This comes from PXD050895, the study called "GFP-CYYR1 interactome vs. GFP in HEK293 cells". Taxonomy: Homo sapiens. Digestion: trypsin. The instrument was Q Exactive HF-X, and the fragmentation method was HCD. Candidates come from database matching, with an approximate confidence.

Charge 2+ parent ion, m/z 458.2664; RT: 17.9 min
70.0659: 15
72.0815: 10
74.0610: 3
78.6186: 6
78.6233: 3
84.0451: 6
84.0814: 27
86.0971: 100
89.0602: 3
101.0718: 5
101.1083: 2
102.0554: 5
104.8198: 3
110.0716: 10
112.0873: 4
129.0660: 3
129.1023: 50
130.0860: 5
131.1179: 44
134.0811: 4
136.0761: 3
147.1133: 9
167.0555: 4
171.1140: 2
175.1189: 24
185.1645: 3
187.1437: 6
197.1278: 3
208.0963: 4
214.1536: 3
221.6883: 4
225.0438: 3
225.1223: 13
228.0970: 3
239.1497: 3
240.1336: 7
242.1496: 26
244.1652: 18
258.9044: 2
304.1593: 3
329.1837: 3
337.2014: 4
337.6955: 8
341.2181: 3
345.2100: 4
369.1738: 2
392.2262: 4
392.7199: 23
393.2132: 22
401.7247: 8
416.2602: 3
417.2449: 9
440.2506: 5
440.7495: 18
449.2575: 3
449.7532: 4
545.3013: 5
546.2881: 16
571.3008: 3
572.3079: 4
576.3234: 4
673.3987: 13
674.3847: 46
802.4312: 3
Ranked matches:
- LQKEIER (confidence 95%)
Mods: none; Chemical formula: C39H70N12O13; Calculated monoisotopic mass: 914.5185 Da; Intensity explained: 54%; Backbone bonds with an ion: 6 of 6; Precursor neutral mass: 914.518 Da
Peak identities: 86.0971 Imm-L/I, 674.3847 y5, 84.0814 Imm-K-NH3, 242.1496 b2, 175.1189 y1, 392.7199 y6-H2O²⁺, 393.2132 y6-NH3²⁺, 546.2881 y4, 225.1223 b2-NH3, 417.2449 y3, 337.6955 y5²⁺, 401.7247 y6²⁺, 84.0451 Imm-E-H2O, 101.0718 Imm-Q, 102.0554 Imm-E, 112.0873 Imm-R-NH3, 449.7532 parent-NH3²⁺, 449.2575 parent-H2O²⁺, 304.1593 y2, 214.1536 a2, 329.1837 y5-NH3²⁺, 101.1083 Imm-K